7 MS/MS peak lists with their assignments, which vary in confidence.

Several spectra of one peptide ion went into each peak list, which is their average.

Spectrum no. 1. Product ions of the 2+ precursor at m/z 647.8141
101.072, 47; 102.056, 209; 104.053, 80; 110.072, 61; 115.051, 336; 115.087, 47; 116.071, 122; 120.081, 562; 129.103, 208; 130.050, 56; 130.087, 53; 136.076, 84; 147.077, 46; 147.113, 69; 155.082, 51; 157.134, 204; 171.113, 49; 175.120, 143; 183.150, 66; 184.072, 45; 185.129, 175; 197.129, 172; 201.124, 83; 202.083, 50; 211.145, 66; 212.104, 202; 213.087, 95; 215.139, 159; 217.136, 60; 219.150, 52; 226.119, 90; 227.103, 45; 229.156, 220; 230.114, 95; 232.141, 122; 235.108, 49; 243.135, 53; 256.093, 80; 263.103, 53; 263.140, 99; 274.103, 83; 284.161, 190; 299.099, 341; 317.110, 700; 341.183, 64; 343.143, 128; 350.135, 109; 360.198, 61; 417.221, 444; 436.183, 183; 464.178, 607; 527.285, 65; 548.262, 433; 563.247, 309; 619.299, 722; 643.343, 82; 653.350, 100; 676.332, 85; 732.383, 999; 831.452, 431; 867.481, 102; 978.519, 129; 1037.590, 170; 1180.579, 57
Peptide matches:
1. [+43.0058]-ASDFVLAMGQGR [99%]
Species: Escherichia coli; Order not fixed by the main ion series: none
Assigned peaks:
101.072, 47 (imm(Q)); 102.056, 209 (none); 104.053, 80 (imm(M)); 110.072, 61 (none); 115.051, 336 (b1+); 115.087, 47 (none); 116.071, 122 (none); 120.081, 562 (imm(F)); 129.103, 208 (none); 130.050, 56 (none); 130.087, 53 (none); 136.076, 84 (none); 147.077, 46 (none); 147.113, 69 (none); 155.082, 51 (none); 157.134, 204 (int(LA-CO)); 171.113, 49 (none); 175.120, 143 (y1+); 183.150, 66 (none); 184.072, 45 (b2-H2O+); 185.129, 175 (int(LA)); 197.129, 172 (none); 201.124, 83 (none); 202.083, 50 (b2+); 211.145, 66 (none); 212.104, 202 (none); 213.087, 95 (none); 215.139, 159 (none); 217.136, 60 (none); 219.150, 52 (none); 226.119, 90 (none); 227.103, 45 (none); 229.156, 220 (none); 230.114, 95 (none); 232.141, 122 (y2+); 235.108, 49 (int(DF-CO)); 243.135, 53 (none); 256.093, 80 (none); 263.103, 53 (int(DF)); 263.140, 99 (none); 274.103, 83 (none); 284.161, 190 (none); 299.099, 341 (b3-H2O+); 317.110, 700 (b3+); 341.183, 64 (none); 343.143, 128 (none); 350.135, 109 (int(SDF)); 360.198, 61 (y3+); 417.221, 444 (y4+); 436.183, 183 (a4+); 464.178, 607 (b4+); 527.285, 65 (none); 548.262, 433 (y5+); 563.247, 309 (b5+); 619.299, 722 (y6+); 643.343, 82 (none); 653.350, 100 (none); 676.332, 85 (b6+); 732.383, 999 (y7+); 831.452, 431 (y8+); 867.481, 102 (none); 978.519, 129 (y9+); 1037.590, 170 (none); 1180.579, 57 (y11+)

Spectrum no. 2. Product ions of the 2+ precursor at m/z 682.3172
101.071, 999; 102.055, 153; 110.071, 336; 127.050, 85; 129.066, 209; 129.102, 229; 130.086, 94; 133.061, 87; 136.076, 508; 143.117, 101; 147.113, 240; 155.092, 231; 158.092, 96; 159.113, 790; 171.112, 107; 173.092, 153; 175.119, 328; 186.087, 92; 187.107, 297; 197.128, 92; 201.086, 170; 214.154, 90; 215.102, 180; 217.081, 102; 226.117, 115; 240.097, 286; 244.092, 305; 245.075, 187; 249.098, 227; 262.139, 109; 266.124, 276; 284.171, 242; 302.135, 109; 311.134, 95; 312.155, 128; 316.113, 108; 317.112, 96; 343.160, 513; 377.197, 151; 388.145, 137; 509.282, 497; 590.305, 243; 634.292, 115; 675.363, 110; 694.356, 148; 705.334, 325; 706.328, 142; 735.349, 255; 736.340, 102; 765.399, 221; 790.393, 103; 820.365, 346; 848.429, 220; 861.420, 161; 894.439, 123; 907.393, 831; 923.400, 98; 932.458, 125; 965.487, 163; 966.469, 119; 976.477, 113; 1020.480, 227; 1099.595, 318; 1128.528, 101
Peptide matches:
1. SDNAQLTGLC[+71.0371]DR [90%]
Species: Escherichia coli; Order not fixed by the main ion series: S1-N3, G8-D11
Assigned peaks:
101.071, 999 (imm(Q)); 102.055, 153 (none); 110.071, 336 (none); 127.050, 85 (none); 129.066, 209 (none); 129.102, 229 (none); 130.086, 94 (none); 133.061, 87 (none); 136.076, 508 (none); 143.117, 101 (none); 147.113, 240 (none); 155.092, 231 (none); 158.092, 96 (y1-NH3+); 159.113, 790 (none); 171.112, 107 (none); 173.092, 153 (none); 175.119, 328 (y1+); 186.087, 92 (none); 187.107, 297 (none); 197.128, 92 (none); 201.086, 170 (none); 214.154, 90 (none); 215.102, 180 (none); 217.081, 102 (none); 226.117, 115 (none); 240.097, 286 (none); 244.092, 305 (none); 245.075, 187 (none); 249.098, 227 (none); 262.139, 109 (none); 266.124, 276 (none); 284.171, 242 (none); 302.135, 109 (none); 311.134, 95 (none); 312.155, 128 (none); 316.113, 108 (none); 317.112, 96 (b3+); 343.160, 513 (none); 377.197, 151 (none); 388.145, 137 (b4+); 509.282, 497 (none); 590.305, 243 (none); 634.292, 115 (y5+); 675.363, 110 (none); 694.356, 148 (none); 705.334, 325 (none); 706.328, 142 (none); 735.349, 255 (y6+); 736.340, 102 (y6+ isotope); 765.399, 221 (none); 790.393, 103 (none); 820.365, 346 (none); 848.429, 220 (y7+); 861.420, 161 (none); 894.439, 123 (none); 907.393, 831 (none); 923.400, 98 (none); 932.458, 125 (none); 965.487, 163 (none); 966.469, 119 (none); 976.477, 113 (y8+); 1020.480, 227 (none); 1099.595, 318 (none); 1128.528, 101 (none)

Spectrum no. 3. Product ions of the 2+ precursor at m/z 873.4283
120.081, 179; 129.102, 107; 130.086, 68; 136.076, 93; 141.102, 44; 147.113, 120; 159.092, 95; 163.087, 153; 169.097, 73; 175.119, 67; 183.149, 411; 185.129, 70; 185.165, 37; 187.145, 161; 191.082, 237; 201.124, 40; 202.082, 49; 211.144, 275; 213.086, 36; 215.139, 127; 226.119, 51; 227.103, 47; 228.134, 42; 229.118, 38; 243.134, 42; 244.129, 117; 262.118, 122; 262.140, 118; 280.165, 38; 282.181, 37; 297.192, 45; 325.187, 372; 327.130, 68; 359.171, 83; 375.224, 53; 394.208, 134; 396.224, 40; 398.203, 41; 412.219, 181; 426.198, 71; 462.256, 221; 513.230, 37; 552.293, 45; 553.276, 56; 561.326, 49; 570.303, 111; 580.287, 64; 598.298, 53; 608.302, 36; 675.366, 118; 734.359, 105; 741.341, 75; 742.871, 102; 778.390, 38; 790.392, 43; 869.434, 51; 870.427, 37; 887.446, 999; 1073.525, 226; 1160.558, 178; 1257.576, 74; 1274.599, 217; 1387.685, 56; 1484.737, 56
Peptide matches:
1. [+43.0058]-FAPLNSWPDNVSLDK [99%]
Species: Escherichia coli; Order not fixed by the main ion series: none
Assigned peaks:
120.081, 179 (imm(F)); 129.102, 107 (y1-H2O+); 130.086, 68 (y1-NH3+); 136.076, 93 (none); 141.102, 44 (int(AP-CO)); 147.113, 120 (y1+); 159.092, 95 (imm(W)); 163.087, 153 (a1+); 169.097, 73 (int(AP)); 175.119, 67 (none); 183.149, 411 (int(PL-CO)); 185.129, 70 (none); 185.165, 37 (none); 187.145, 161 (none); 191.082, 237 (b1+); 201.124, 40 (int(SL)); 202.082, 49 (int(NS)); 211.144, 275 (int(PL)); 213.086, 36 (int(PD)); 215.139, 127 (none); 226.119, 51 (none); 227.103, 47 (none); 228.134, 42 (int(LN)); 229.118, 38 (int(LD)); 243.134, 42 (none); 244.129, 117 (y2-H2O+); 262.118, 122 (b2+); 262.140, 118 (y2+); 280.165, 38 (none); 282.181, 37 (int(APL)); 297.192, 45 (none); 325.187, 372 (int(PLN)); 327.130, 68 (int(PDN)); 359.171, 83 (b3+); 375.224, 53 (y3+); 394.208, 134 (none); 396.224, 40 (int(APLN)); 398.203, 41 (none); 412.219, 181 (int(PLNS)); 426.198, 71 (int(PDNV)); 462.256, 221 (y4+); 513.230, 37 (int(PDNVS)); 552.293, 45 (none); 553.276, 56 (none); 561.326, 49 (y5+); 570.303, 111 (none); 580.287, 64 (none); 598.298, 53 (int(PLNSW)); 608.302, 36 (none); 675.366, 118 (y6+); 734.359, 105 (y13-NH3++); 741.341, 75 (none); 742.871, 102 (y13++); 778.390, 38 (y14++); 790.392, 43 (y7+); 869.434, 51 (y8-H2O+); 870.427, 37 (y8-NH3+); 887.446, 999 (y8+); 1073.525, 226 (y9+); 1160.558, 178 (y10+); 1257.576, 74 (y11-NH3+); 1274.599, 217 (y11+); 1387.685, 56 (y12+); 1484.737, 56 (none)

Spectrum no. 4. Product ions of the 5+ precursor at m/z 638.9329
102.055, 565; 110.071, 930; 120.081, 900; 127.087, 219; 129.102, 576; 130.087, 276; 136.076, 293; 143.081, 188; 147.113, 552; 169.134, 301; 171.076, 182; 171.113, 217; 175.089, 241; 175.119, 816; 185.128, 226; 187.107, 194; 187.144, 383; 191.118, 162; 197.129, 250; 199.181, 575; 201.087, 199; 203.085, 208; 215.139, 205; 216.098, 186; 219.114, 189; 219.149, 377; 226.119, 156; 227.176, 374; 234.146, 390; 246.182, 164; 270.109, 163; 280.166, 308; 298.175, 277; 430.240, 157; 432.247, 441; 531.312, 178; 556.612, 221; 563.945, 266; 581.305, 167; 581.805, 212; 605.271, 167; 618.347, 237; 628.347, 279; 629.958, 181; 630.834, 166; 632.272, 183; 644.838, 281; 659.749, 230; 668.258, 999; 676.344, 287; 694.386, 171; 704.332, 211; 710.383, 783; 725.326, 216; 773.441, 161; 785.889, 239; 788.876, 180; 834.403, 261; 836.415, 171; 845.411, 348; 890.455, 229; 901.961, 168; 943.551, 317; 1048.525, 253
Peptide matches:
1. ESAEPVTIVSTGPQTNVALLLNSHPELHSK plus a sodium ion in place of a proton (+21.982 Da), site not determined [60%]
2. other [40%]
Assigned peaks:
102.055, 565 (a1+); 110.071, 930 (imm(H)); 120.081, 900 (none); 127.087, 219 (none); 129.102, 576 (y1-H2O+); 130.087, 276 (y1-NH3+); 136.076, 293 (none); 143.081, 188 (none); 147.113, 552 (y1+); 169.134, 301 (none); 171.076, 182 (none); 171.113, 217 (none); 175.089, 241 (none); 175.119, 816 (none); 185.128, 226 (none); 187.107, 194 (none); 187.144, 383 (none); 191.118, 162 (none); 197.129, 250 (none); 199.181, 575 (none); 201.087, 199 (none); 203.085, 208 (none); 215.139, 205 (none); 216.098, 186 (none); 219.114, 189 (none); 219.149, 377 (none); 226.119, 156 (none); 227.176, 374 (none); 234.146, 390 (y2+); 246.182, 164 (none); 270.109, 163 (b3-H2O+); 280.166, 308 (int(PVT-H2O)); 298.175, 277 (int(PVT)); 430.240, 157 (none); 432.247, 441 (none); 531.312, 178 (none); 556.612, 221 (none); 563.945, 266 (none); 581.305, 167 (y10++); 581.805, 212 (y10++ isotope); 605.271, 167 (none); 618.347, 237 (none); 628.347, 279 (none); 629.958, 181 (none); 630.834, 166 (none); 632.272, 183 (none); 644.838, 281 (none); 659.749, 230 (none); 668.258, 999 (none); 676.344, 287 (none); 694.386, 171 (y12++); 704.332, 211 (none); 710.383, 783 (y6+); 725.326, 216 (none); 773.441, 161 (none); 785.889, 239 (none); 788.876, 180 (none); 834.403, 261 (none); 836.415, 171 (none); 845.411, 348 (none); 890.455, 229 (none); 901.961, 168 (none); 943.551, 317 (none); 1048.525, 253 (y9+)

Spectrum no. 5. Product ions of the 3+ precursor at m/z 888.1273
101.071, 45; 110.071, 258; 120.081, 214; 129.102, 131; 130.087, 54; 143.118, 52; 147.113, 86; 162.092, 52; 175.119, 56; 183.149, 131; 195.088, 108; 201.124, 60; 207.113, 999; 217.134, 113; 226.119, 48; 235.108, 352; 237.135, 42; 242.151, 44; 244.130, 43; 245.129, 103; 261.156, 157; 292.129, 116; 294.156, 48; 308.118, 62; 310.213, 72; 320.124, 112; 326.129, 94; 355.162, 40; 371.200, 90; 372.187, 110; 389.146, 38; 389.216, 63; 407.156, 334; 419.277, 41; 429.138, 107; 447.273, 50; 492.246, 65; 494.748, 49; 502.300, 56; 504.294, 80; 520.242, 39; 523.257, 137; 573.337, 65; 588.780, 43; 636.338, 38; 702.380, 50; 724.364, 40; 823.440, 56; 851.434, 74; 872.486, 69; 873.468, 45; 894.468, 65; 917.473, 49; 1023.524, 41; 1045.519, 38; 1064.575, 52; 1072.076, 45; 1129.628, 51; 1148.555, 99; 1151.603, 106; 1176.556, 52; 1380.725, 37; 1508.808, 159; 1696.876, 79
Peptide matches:
1. SFGDIPLVHGMPFISGIGIEALQNK with a sodium ion in place of a proton (+21.982 Da); the site is not settled [99%]
Species: Escherichia coli
Assigned peaks:
101.071, 45 (imm(Q)); 110.071, 258 (imm(H)); 120.081, 214 (imm(F)); 129.102, 131 (y1-H2O+); 130.087, 54 (y1-NH3+); 143.118, 52 (none); 147.113, 86 (y1+); 162.092, 52 (none); 175.119, 56 (none); 183.149, 131 (none); 195.088, 108 (int(HG)); 201.124, 60 (int(IS)); 207.113, 999 (a2+); 217.134, 113 (int(PF-CO)); 226.119, 48 (none); 235.108, 352 (b2+); 237.135, 42 (int(VH)); 242.151, 44 (int(LQ)); 244.130, 43 (y2-NH3+); 245.129, 103 (int(PF)); 261.156, 157 (y2+); 292.129, 116 (b3+); 294.156, 48 (int(VHG)); 308.118, 62 (none); 310.213, 72 (int(PLV)); 320.124, 112 (int(FGD)); 326.129, 94 (int(HGM)); 355.162, 40 (none); 371.200, 90 (y3-H2O+); 372.187, 110 (y3-NH3+); 389.146, 38 (b4-H2O+); 389.216, 63 (y3+); 407.156, 334 (b4+); 419.277, 41 (none); 429.138, 107 (none); 447.273, 50 (int(PLVH)); 492.246, 65 (a5+); 494.748, 49 (none); 502.300, 56 (y4+); 504.294, 80 (int(PLVHG)); 520.242, 39 (b5+); 523.257, 137 (none); 573.337, 65 (y5+); 588.780, 43 (none); 636.338, 38 (none); 702.380, 50 (none); 724.364, 40 (y6+); 823.440, 56 (none); 851.434, 74 (none); 872.486, 69 (none); 873.468, 45 (none); 894.468, 65 (y8+); 917.473, 49 (y17++); 1023.524, 41 (b10+); 1045.519, 38 (b20++); 1064.575, 52 (y10+); 1072.076, 45 (y20++); 1129.628, 51 (none); 1148.555, 99 (none); 1151.603, 106 (y11+); 1176.556, 52 (none); 1380.725, 37 (none); 1508.808, 159 (y14+); 1696.876, 79 (y16+)

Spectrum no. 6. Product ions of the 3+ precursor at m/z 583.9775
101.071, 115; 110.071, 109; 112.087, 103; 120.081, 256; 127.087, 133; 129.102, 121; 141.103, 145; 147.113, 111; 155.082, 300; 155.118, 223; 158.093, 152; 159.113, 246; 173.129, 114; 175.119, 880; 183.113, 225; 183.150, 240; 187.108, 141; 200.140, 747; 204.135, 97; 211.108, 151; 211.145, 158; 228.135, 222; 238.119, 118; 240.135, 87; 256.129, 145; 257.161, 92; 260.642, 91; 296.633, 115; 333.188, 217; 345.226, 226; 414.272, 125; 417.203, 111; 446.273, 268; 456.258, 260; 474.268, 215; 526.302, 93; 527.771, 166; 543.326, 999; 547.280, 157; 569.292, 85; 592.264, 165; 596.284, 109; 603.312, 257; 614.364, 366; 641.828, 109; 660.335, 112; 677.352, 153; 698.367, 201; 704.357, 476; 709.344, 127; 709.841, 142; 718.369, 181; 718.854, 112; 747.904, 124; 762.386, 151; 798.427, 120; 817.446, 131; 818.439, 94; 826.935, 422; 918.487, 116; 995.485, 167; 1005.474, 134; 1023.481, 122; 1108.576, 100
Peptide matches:
1. PGTVLIDMSSIAPLASR plus a sodium ion in place of a proton (+21.982 Da), site not determined [99%]
Species: Escherichia coli
Assigned peaks:
101.071, 115 (none); 110.071, 109 (none); 112.087, 103 (imm(R-NH3)); 120.081, 256 (none); 127.087, 133 (a2+); 129.102, 121 (none); 141.103, 145 (none); 147.113, 111 (none); 155.082, 300 (b2+); 155.118, 223 (none); 158.093, 152 (y1-NH3+); 159.113, 246 (none); 173.129, 114 (none); 175.119, 880 (y1+); 183.113, 225 (none); 183.150, 240 (int(PL-CO)); 187.108, 141 (none); 200.140, 747 (none); 204.135, 97 (none); 211.108, 151 (none); 211.145, 158 (int(PL)); 228.135, 222 (a3+); 238.119, 118 (b3-H2O+); 240.135, 87 (none); 256.129, 145 (b3+); 257.161, 92 (none); 260.642, 91 (none); 296.633, 115 (none); 333.188, 217 (y3+); 345.226, 226 (none); 414.272, 125 (none); 417.203, 111 (none); 446.273, 268 (y4+); 456.258, 260 (none); 474.268, 215 (none); 526.302, 93 (y5-NH3+); 527.771, 166 (none); 543.326, 999 (y5+); 547.280, 157 (none); 569.292, 85 (none); 592.264, 165 (none); 596.284, 109 (none); 603.312, 257 (none); 614.364, 366 (y6+); 641.828, 109 (y12++); 660.335, 112 (none); 677.352, 153 (none); 698.367, 201 (y13++); 704.357, 476 (none); 709.344, 127 (none); 709.841, 142 (none); 718.369, 181 (none); 718.854, 112 (none); 747.904, 124 (y14++); 762.386, 151 (none); 798.427, 120 (y15++); 817.446, 131 (none); 818.439, 94 (none); 826.935, 422 (y16++); 918.487, 116 (none); 995.485, 167 (a10+); 1005.474, 134 (b10-H2O+); 1023.481, 122 (b10+); 1108.576, 100 (none)

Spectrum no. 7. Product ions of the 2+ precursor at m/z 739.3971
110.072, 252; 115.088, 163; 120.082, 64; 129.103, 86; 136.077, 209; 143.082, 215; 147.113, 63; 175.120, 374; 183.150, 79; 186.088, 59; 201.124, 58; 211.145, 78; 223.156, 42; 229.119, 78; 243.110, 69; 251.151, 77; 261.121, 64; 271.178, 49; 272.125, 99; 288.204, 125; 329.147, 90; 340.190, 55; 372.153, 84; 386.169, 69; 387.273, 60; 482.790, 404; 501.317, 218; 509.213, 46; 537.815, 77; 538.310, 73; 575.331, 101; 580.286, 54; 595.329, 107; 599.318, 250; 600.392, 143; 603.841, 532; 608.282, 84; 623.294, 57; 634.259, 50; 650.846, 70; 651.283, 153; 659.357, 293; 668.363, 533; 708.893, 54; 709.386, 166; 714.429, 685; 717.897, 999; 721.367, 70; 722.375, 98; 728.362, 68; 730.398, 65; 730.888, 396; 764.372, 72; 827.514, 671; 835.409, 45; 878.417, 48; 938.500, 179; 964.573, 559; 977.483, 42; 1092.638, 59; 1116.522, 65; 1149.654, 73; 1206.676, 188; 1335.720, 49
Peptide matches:
1. [+43.0058]-VEGGQHLNVNVLR [99%]
Species: Escherichia coli; Order not fixed by the main ion series: none
Assigned peaks:
110.072, 252 (imm(H)); 115.088, 163 (a1+); 120.082, 64 (none); 129.103, 86 (none); 136.077, 209 (none); 143.082, 215 (b1+); 147.113, 63 (none); 175.120, 374 (y1+); 183.150, 79 (none); 186.088, 59 (int(GQ)); 201.124, 58 (none); 211.145, 78 (none); 223.156, 42 (int(HL-CO)); 229.119, 78 (none); 243.110, 69 (int(GGQ)); 251.151, 77 (int(HL)); 261.121, 64 (none); 271.178, 49 (y2-NH3+); 272.125, 99 (b2+); 288.204, 125 (y2+); 329.147, 90 (b3+); 340.190, 55 (none); 372.153, 84 (int(EGGQ)); 386.169, 69 (b4+); 387.273, 60 (y3+); 482.790, 404 (y8++); 501.317, 218 (y4+); 509.213, 46 (none); 537.815, 77 (none); 538.310, 73 (y9-NH3++); 575.331, 101 (y10++); 580.286, 54 (none); 595.329, 107 (y11-NH3++); 599.318, 250 (none); 600.392, 143 (none); 603.841, 532 (y11++); 608.282, 84 (none); 623.294, 57 (a6+); 634.259, 50 (b6-NH3+); 650.846, 70 (none); 651.283, 153 (b6+); 659.357, 293 (y12-H2O++); 668.363, 533 (y12++); 708.893, 54 (none); 709.386, 166 (none); 714.429, 685 (y6+); 717.897, 999 (none); 721.367, 70 (none); 722.375, 98 (none); 728.362, 68 (none); 730.398, 65 (parent-H2O++); 730.888, 396 (parent-NH3++); 764.372, 72 (b7+); 827.514, 671 (y7+); 835.409, 45 (none); 878.417, 48 (b8+); 938.500, 179 (none); 964.573, 559 (y8+); 977.483, 42 (b9+); 1092.638, 59 (y9+); 1116.522, 65 (none); 1149.654, 73 (y10+); 1206.676, 188 (y11+); 1335.720, 49 (y12+)

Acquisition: Sampled organism(s): Escherichia coli. Fragmented by HCD.